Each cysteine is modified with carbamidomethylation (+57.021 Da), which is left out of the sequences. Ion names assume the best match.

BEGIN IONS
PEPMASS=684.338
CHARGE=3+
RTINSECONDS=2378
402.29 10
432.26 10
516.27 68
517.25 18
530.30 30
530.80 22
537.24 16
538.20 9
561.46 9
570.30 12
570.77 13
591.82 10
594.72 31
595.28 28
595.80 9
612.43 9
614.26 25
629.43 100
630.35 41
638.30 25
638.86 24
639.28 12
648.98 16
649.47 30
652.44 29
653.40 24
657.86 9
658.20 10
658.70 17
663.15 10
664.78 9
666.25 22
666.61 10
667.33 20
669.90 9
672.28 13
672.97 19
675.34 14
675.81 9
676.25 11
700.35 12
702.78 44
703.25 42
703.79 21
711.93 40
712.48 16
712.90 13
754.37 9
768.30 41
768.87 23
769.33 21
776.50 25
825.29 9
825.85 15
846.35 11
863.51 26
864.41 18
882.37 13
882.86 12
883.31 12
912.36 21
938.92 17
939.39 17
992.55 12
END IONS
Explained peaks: 638.86 (y10++), 711.93 (y11++ +F), 912.36 (b8), 594.72 (b10++ +YL), 938.92 (b16++), 570.30 (y9++ or y14+++)
Interpretation: IQTSTPFHYLGM(ox)QIENR (prob. 50%)

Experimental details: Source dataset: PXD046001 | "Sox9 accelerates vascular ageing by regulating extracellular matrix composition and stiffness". The sample comes from Homo sapiens. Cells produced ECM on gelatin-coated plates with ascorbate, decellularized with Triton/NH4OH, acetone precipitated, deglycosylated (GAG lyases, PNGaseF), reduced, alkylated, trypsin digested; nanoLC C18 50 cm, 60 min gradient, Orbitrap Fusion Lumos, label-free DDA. Experimental condition: strain: primary aortic vascular smooth muscle cells; material: decellularized extracellular matrix; genotype: control; cell state: replicatively senescent (late passage). Digest: trypsin. Recorded on Orbitrap Fusion Lumos. Fragment m/z values are accurate only to about 0.5.